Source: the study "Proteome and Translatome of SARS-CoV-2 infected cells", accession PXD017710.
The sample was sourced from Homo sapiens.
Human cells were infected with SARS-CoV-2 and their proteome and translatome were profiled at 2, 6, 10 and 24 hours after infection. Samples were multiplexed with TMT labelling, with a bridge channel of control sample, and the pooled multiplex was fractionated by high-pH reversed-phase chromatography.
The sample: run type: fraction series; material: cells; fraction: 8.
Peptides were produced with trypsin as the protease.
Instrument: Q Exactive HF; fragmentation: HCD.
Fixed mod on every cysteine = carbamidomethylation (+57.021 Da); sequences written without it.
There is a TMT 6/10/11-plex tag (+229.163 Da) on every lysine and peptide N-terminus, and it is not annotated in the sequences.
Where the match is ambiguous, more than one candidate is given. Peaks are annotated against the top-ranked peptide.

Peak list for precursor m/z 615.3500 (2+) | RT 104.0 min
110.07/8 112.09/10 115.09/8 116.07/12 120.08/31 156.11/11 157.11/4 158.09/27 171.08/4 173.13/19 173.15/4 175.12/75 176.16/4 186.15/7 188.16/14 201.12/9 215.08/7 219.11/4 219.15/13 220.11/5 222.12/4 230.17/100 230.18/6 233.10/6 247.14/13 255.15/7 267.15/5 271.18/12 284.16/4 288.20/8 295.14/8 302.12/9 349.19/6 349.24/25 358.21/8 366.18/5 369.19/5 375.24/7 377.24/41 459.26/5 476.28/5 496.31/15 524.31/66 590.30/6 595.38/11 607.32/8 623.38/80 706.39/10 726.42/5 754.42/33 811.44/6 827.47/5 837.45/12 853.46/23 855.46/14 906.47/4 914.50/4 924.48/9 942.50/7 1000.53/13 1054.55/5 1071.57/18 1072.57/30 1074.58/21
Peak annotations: 230.17 = cleaved tag; 623.38 = b3; 175.12 = y1; 524.31 = b2; 377.24 = b1; 754.42 = b4; 120.08 = immonium F; 158.09 = y1-NH3; 349.24 = a1; 853.46 = y7; 173.13 = int. SL-CO; 496.31 = a2; 855.46 = b5; 219.15 = int. FV-CO; 247.14 = int. FV; 837.45 = b5-H2O; 271.18 = y2-NH3; 595.38 = a3; 112.09 = immonium R-NH3; 706.39 = y6; 924.48 = b6-H2O; 201.12 = int. SL; 358.21 = y3-NH3; 607.32 = y5; 288.20 = y2; 215.08 = int. MT-H2O; 942.50 = b6; 375.24 = y3; 233.10 = int. MT; 590.30 = y5-NH3; 459.26 = y4-NH3; 476.28 = y4; 827.47 = a5; 726.42 = a4; 157.11 = y1-H2O; 914.50 = a6
Sequence: FFVMTSLR (confident, 99%)
Modified residues: only the fixed ones | Formula: C55[13C]4H93N12[15N]O13S | Calculated mass: 1228.6841 Da | Error: +1.1 ppm | Cleavages seen: 7 of 7 | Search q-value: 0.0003 | Protein's organism: Homo sapiens | Order not shown by the fragments: none